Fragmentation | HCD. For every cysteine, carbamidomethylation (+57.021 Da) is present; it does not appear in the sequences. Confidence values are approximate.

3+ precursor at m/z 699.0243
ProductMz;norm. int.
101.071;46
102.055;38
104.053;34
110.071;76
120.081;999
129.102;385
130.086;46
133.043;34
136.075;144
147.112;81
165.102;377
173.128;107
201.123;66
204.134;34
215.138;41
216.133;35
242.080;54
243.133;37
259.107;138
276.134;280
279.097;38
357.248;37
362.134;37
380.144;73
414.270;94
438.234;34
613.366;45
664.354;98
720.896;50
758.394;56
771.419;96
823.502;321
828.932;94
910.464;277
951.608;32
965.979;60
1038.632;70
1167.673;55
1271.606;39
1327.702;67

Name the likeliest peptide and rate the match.
FQYDTLCESKPLAQGPLK
How sure: very high, 99%

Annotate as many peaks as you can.
Imm-Q at 101.071 | Imm-E at 102.055 | Imm-F at 120.081 | y1-H2O at 129.102 | y1-NH3 at 130.086 | Imm-C(cam) at 133.043 | Imm-Y at 136.075 | y1 at 147.112 | TL internal at 215.138 | SK internal at 216.133 | b2-NH3 at 259.107 | b2 at 276.134 | YD internal at 279.097 | y3 at 357.248 | YDT-H2O internal at 362.134 | YDT internal at 380.144 | y4 at 414.270 | y6 at 613.366 | y12++ at 664.354 | y13++ at 720.896 | y14++ at 771.419 | y8 at 823.502 | y15++ at 828.932 | y16++ at 910.464 | y10 at 1038.632 | y11 at 1167.673 | y12 at 1327.702

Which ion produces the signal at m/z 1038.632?
Peak at m/z 1038.632, assigned y10: the last 10 residues (SKPLAQGPLK), charge 1+.

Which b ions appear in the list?
b2.

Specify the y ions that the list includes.
y1, y3, y4, y6, y8, y10, y11, y12, y13, y14, y15 and y16.